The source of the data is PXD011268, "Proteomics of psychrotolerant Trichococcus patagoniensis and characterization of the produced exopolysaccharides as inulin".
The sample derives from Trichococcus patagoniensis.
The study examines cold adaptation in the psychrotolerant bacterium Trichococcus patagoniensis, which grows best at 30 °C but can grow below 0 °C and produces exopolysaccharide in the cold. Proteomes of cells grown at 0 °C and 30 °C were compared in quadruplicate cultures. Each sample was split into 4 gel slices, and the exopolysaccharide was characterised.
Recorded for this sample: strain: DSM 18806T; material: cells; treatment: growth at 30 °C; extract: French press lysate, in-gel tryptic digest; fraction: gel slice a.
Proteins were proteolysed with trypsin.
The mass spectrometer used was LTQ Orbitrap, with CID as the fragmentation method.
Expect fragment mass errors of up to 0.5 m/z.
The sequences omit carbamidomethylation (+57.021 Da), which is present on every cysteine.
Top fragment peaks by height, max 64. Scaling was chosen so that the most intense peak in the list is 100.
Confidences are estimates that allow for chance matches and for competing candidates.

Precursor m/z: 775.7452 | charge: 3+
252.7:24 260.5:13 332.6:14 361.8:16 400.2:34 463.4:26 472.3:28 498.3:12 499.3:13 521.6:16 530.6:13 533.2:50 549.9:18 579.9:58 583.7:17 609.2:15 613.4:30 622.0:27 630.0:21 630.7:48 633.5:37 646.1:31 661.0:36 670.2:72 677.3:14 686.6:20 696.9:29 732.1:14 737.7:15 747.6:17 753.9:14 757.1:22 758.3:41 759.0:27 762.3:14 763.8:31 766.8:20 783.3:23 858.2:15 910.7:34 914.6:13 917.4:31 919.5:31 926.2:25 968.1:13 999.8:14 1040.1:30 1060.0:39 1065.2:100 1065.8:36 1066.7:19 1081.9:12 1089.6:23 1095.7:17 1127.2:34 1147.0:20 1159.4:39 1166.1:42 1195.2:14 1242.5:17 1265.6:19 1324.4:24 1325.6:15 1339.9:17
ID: LDAGNGFQGTVVTPFFDSLLVK (90%)
Mods: none
Chemical formula: C108H165N25O32
Calculated mass: 2324.2052 Da
Bond coverage: 5 of 21
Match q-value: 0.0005
From protein: Pyruvate carboxylase (C8U37_10548, A0A2T5IMW3)
Position in protein: 372-393
Taxon: Trichococcus patagoniensis
Precursor neutral mass: 2324.214 Da
Peaks accounted for: 472.3 (y4), 521.6 (b11-18^2+), 530.6 (b11^2+), 533.2 (y9^2+), 583.7 (y10^2+), 630.7 (b13^2+), 633.5 (y11^2+), 670.2 (b14-18^2+), 762.3 (y14^2+), 1159.4 (b12), 1242.5 (b13-18), 1265.6 (y11)